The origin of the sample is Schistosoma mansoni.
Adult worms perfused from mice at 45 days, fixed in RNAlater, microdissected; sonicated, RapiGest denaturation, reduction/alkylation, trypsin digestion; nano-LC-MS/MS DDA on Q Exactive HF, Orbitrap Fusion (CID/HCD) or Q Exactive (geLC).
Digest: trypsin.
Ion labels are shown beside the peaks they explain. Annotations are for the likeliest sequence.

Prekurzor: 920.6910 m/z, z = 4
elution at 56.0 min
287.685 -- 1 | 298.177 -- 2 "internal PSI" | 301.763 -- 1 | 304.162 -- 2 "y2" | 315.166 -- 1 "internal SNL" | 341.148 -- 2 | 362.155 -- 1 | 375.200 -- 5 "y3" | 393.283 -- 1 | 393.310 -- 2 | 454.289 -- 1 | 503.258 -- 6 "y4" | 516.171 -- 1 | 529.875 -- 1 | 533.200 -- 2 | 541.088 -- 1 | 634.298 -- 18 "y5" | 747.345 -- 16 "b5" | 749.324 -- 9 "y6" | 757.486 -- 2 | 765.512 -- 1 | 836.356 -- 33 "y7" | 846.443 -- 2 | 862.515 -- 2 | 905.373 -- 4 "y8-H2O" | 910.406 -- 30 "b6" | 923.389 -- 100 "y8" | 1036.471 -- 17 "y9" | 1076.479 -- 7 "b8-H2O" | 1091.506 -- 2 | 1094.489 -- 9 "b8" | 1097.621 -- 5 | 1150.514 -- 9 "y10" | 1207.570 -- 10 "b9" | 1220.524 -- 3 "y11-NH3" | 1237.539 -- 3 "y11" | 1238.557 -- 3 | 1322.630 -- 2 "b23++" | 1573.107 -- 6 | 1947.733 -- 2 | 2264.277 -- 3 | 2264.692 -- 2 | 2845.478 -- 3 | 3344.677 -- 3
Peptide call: RYTYYYPSIVTTRPLSSSGSYSNLSSDMQAER
Estimated confidence: 90%
PTMs: none
Chemical formula: C160H243N43O55S
Monoisotopic mass: 3678.7260 Da